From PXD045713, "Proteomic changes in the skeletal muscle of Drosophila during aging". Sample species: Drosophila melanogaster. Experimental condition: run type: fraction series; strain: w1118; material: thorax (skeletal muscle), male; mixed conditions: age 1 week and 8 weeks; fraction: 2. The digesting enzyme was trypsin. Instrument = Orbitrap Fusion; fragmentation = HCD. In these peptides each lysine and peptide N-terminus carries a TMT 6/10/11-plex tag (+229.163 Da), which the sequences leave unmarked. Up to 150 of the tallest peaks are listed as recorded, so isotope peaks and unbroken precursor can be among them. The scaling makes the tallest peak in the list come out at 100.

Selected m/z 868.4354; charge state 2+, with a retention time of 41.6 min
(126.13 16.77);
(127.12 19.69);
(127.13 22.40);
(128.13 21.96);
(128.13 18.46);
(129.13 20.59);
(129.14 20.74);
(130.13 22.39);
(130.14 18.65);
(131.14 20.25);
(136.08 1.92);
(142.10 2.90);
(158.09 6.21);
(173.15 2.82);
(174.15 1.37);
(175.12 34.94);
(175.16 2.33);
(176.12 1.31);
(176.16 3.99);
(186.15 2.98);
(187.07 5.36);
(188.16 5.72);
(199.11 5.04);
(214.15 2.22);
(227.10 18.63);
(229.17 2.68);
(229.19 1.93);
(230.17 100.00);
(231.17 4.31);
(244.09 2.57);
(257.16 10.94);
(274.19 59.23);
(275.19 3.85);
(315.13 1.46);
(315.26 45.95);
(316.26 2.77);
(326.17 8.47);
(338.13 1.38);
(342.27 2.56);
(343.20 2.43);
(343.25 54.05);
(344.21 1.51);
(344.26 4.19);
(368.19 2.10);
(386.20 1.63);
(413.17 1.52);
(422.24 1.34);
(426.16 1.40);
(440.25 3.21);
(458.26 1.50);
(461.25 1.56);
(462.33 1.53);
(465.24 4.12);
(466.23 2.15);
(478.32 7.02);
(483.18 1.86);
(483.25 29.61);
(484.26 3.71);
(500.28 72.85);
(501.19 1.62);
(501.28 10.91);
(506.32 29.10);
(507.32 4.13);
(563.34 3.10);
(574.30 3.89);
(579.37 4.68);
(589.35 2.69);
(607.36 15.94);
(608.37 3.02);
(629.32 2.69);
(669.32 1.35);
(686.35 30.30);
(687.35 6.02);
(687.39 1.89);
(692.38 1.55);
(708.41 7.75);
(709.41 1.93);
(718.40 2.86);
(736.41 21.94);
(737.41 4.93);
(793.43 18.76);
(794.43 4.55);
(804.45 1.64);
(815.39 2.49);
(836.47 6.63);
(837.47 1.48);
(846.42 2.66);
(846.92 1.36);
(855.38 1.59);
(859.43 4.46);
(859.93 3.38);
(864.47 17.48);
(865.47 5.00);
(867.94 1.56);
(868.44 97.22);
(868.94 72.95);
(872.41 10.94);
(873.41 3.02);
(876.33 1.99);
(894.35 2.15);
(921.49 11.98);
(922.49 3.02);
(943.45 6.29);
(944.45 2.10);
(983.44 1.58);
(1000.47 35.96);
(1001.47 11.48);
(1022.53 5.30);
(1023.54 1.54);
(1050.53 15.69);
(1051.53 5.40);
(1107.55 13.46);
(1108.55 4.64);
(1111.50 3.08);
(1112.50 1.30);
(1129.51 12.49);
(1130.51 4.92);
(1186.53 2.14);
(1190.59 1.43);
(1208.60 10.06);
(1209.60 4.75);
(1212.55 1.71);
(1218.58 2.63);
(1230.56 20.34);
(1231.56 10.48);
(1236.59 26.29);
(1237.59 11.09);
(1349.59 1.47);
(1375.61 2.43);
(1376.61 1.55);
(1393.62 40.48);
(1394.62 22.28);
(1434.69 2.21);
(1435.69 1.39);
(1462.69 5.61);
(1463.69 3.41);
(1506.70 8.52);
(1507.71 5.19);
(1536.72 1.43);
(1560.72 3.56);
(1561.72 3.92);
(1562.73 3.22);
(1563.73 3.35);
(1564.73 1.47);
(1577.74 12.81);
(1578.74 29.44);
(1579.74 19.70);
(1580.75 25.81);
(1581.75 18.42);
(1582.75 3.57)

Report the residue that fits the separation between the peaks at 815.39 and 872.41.
gap=57.02; residue=glycine (G); residue mass=57.02

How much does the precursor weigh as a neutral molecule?
Neutral mass = 2 × (m/z − 1.00728) = 1734.856 Da.

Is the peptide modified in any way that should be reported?
None to report.

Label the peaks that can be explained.
y1 = 175.12 | y2 = 274.19 | y4 = 500.28 | y5 = 629.32 | y6 = 686.35 | y7 = 815.39 | y8 = 872.41 | y9 = 943.45 | y10 = 1000.47 | y11 = 1129.51 | y12 = 1230.56 | y13 = 1393.62 | b1 = 343.25 | b2 = 506.32 | b3 = 607.36 | b4 = 736.41 | b5 = 793.43 | b6 = 864.47 | b7 = 921.49 | b8 = 1050.53 | b9 = 1107.55 | b10 = 1236.59 | b12 = 1462.69 | y1-NH3 = 158.09 | y2-NH3 = 257.16 | y3-NH3 = 386.20 | y4-NH3 = 483.25 | y6-NH3 = 669.32 | y8-NH3 = 855.38 | y10-NH3 = 983.44 | y11-H2O = 1111.50 | y12-H2O = 1212.55 | y13-H2O = 1375.61 | b3-H2O = 589.35 | b4-H2O = 718.40 | b10-H2O = 1218.58 | a1 = 315.26 | a2 = 478.32 | a3 = 579.37 | a4 = 708.41 | a6 = 836.47 | a8 = 1022.53 | a10 = 1208.60 | a12 = 1434.69 | precursor-H2O 2+ = 859.43 | precursor 2+ = 868.44 | int EG = 187.07 | int EP-CO = 199.11 | int EP = 227.10 | int GEG = 244.09 | int EGAG = 315.13 | int PEV = 326.17 | int EGEP = 413.17 | imm(Y) = 136.08 | intact tag = 230.17 | reporter = 126.13 | reporter = 127.12 | reporter = 127.13 | reporter = 128.13 | reporter = 128.13 | reporter = 129.13 | reporter = 129.14 | reporter = 130.13 | reporter = 130.14 | reporter = 131.14 | y1 M+1 = 176.12 | intact tag M+1 = 231.17 | y2 M+1 = 275.19 | a1 M+1 = 316.26 | b1 M+1 = 344.26 | y4-NH3 M+1 = 484.26 | y4 M+1 = 501.28 | b2 M+1 = 507.32 | b3 M+1 = 608.37 | y6 M+1 = 687.35 | a4 M+1 = 709.41 | b4 M+1 = 737.41 | b5 M+1 = 794.43 | a6 M+1 = 837.47 | precursor-H2O 2+ M+1 = 859.93 | b6 M+1 = 865.47 | precursor 2+ M+1 = 868.94 | y8 M+1 = 873.41 | b7 M+1 = 922.49 | y9 M+1 = 944.45 | y10 M+1 = 1001.47 | a8 M+1 = 1023.54 | b8 M+1 = 1051.53 | b9 M+1 = 1108.55 | y11-H2O M+1 = 1112.50 | y11 M+1 = 1130.51 | a10 M+1 = 1209.60 | y12 M+1 = 1231.56 | b10 M+1 = 1237.59 | y13-H2O M+1 = 1376.61 | y13 M+1 = 1394.62 | a12 M+1 = 1435.69 | b12 M+1 = 1463.69

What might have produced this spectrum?
IYTEGAGEGEPEVR, secure, 99%